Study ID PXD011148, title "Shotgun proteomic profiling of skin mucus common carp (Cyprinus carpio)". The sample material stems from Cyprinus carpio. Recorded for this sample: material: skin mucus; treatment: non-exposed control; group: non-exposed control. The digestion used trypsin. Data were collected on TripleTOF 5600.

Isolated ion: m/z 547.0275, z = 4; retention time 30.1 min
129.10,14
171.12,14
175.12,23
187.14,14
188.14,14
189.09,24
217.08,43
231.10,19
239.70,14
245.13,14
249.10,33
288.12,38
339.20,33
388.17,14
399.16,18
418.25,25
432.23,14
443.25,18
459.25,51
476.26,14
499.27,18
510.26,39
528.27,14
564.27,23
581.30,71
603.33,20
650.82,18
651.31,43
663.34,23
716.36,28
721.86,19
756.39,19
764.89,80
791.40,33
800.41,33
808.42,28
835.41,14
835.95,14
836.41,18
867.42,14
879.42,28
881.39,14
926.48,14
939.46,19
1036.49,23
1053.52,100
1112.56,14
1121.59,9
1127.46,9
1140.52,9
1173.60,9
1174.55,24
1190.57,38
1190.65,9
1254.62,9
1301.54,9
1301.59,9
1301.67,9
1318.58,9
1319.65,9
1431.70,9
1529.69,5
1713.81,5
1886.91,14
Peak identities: y1 +R (175.12) | y3 +KD (418.25) | y4 +Y (581.30) | y6 +NI (808.42) | y7 +M (939.46) | y8 +N (1053.52) | y9 +H (1190.57) | y11 +LQ (1431.70) | y11(2+) (716.36) | y12(2+) +P (764.89) | y12(3+) (510.26) | y13(2+) +A (800.41) | y16 +SEA (1886.91) | y18(2+) +GQ (1036.49) | y4-17 (564.27) | y6-17 (791.40) | y10-17 (1301.59) | y10-18(2+) (650.82) | y10-17(2+) (651.31) | internal SE-28 (189.09) | internal SE (217.08)
Proposed peptides: {"LGQSEAAPLQHNMNIYKDR": "99%"}
Mods: none | Monoisotopic mass: 2184.0746 Da | Precursor error: +2.9 ppm | Matched intensity: 51% | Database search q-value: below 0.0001 | Neutral mass: 2184.081 Da | Stretches of unproven order: G2-Q3, S4-A6, L9-Q10, N14-I15, K17-D18